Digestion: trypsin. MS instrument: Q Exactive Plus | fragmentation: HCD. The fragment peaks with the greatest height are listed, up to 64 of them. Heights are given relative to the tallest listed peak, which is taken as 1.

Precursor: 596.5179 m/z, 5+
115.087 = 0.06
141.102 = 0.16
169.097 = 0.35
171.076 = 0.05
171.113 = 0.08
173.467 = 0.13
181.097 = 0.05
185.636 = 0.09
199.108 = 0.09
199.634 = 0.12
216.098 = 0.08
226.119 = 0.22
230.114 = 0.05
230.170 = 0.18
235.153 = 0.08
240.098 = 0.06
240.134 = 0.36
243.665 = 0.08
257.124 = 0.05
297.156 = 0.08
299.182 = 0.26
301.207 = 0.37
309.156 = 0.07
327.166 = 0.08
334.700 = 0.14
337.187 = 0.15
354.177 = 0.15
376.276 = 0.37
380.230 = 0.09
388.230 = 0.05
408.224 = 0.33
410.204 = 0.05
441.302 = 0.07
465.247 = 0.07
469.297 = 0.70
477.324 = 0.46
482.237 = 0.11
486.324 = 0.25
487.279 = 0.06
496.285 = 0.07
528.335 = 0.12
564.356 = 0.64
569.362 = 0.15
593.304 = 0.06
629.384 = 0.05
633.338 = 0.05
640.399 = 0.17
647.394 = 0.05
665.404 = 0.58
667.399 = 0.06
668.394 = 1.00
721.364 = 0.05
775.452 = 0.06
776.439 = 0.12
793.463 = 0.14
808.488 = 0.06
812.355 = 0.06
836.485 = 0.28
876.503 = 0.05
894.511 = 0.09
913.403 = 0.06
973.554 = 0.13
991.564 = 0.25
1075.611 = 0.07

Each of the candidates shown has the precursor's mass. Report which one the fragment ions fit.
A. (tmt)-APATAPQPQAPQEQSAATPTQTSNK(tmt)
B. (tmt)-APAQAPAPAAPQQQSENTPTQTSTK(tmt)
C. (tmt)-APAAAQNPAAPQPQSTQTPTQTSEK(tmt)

B: (tmt)-APAQAPAPAAPQQQSENTPTQTSTK(tmt). Matches (b and y ions) = 3 for A, 13 for B and 3 for C.

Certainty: 0.99
Identified fragments: 376.276 (y1); 477.324 (y2); 564.356 (y3); 665.404 (y4); 793.463 (y5); 894.511 (y6); 991.564 (y7); 496.285 (y7++); 301.207 (b1); 469.297 (b3); 668.394 (b5); 836.485 (b7); 1075.611 (b10); 647.394 (y4-H2O); 775.452 (y5-H2O); 776.439 (y5-NH3); 388.230 (y5-H2O++); 876.503 (y6-H2O); 973.554 (y7-H2O); 487.279 (y7-H2O++); 441.302 (a3); 640.399 (a5); 808.488 (a7); 141.102 (int. PA-CO); 169.097 (int. PA); 171.113 (int. TP-CO); 181.097 (int. TP-H2O); 199.108 (int. TP); 216.098 (int. QS); 226.119 (int. PQ); 230.114 (int. TQ); 240.134 (int. APA); 257.124 (int. QQ); 297.156 (int. PAQ); 309.156 (int. PTQ-H2O); 327.166 (int. PTQ); 337.187 (int. APAP); 354.177 (int. PQQ); 408.224 (int. PAPAA); 465.247 (int. PAQAP); 482.237 (int. PQQQ); 593.304 (int. PAAPQQ); 230.170 (tag ion)